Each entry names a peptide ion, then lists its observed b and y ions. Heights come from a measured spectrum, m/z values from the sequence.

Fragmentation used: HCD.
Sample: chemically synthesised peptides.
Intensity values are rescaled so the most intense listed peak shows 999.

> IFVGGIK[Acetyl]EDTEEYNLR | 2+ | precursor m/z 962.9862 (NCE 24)
175.119(110) y1
261.160(609) b2
288.203(80) y2
360.228(90) b3
402.246(140) y3
417.250(60) b4
474.271(160) b5
565.309(160) y4
587.355(200) b6
669.812(130) y10²⁺
694.352(190) y5
726.354(30) y11²⁺
754.865(30) y12²⁺
757.461(150) b7
783.376(370) y13²⁺
823.394(100) y6
832.910(999) y14²⁺
886.503(110) b8
906.444(220) y15²⁺
924.442(190) y7
1001.530(30) b9
1039.469(450) y8
1102.578(30) b10
1168.512(679) y9
1231.620(20) b11
1338.617(899) y10
1360.663(20) b12
1451.701(110) y11
1508.723(260) y12
1565.744(569) y13
1664.813(160) y14

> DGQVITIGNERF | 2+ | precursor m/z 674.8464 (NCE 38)
166.086(20) y1
173.056(230) b2
301.114(999) b3
322.187(110) y2
400.183(220) b4
451.230(40) y3
513.267(10) b5
565.273(40) y4
622.294(350) y5
735.378(180) y6
784.420(20) b8
836.426(539) y7
949.510(460) y8
1048.579(150) y9

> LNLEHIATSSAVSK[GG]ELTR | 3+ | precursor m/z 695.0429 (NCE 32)
175.119(230) y1
228.134(150) b2
276.167(110) y2
380.719(50) y5²⁺
389.251(130) y3
424.235(140) y6²⁺
446.748(40) b8²⁺
473.769(90) y7²⁺
518.293(240) y4
607.320(150) b5
720.404(210) b6
760.431(220) y5
791.441(100) b7
807.434(80) y14²⁺
847.463(999) y6
892.489(90) b8
928.497(60) y16²⁺
946.532(290) y7
985.519(40) y17²⁺
1017.569(100) y8
1104.601(70) y9
1137.590(140) b11
1191.633(50) y10
1236.658(50) b12
1292.680(50) y11
1363.718(80) y12